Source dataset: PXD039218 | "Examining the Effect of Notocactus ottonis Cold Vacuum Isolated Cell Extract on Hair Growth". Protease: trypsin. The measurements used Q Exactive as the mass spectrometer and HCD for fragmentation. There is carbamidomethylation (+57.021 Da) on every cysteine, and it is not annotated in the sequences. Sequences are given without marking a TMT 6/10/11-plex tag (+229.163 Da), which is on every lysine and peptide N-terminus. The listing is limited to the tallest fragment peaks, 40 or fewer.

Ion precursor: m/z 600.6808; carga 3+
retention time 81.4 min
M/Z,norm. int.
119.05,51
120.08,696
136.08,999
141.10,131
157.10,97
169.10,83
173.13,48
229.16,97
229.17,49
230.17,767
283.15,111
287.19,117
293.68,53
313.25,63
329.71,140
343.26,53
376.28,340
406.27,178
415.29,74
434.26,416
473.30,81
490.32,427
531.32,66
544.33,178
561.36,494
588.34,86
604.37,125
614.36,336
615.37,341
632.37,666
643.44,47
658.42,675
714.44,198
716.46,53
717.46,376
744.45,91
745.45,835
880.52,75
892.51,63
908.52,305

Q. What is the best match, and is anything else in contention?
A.
* GFPTIYFSPANK	very high, 99%

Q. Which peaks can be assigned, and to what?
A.
- 120.08: imm(F)
- 136.08: imm(Y)
- 141.10: internal PA-CO
- 169.10: internal PA
- 230.17: cleaved tag
- 287.19: b1
- 329.71: y4^2
- 376.28: y1
- 406.27: a2
- 434.26: b2
- 473.30: y2-NH3
- 490.32: y2
- 531.32: b3
- 544.33: y3-NH3
- 561.36: y3
- 604.37: a4
- 614.36: b4-H2O
- 632.37: b4
- 658.42: y4
- 717.46: a5
- 745.45: b5
- 880.52: a6
- 892.51: y6
- 908.52: b6

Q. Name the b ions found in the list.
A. b1, b2, b3, b4, b5 and b6.

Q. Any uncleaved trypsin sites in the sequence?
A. None were missed.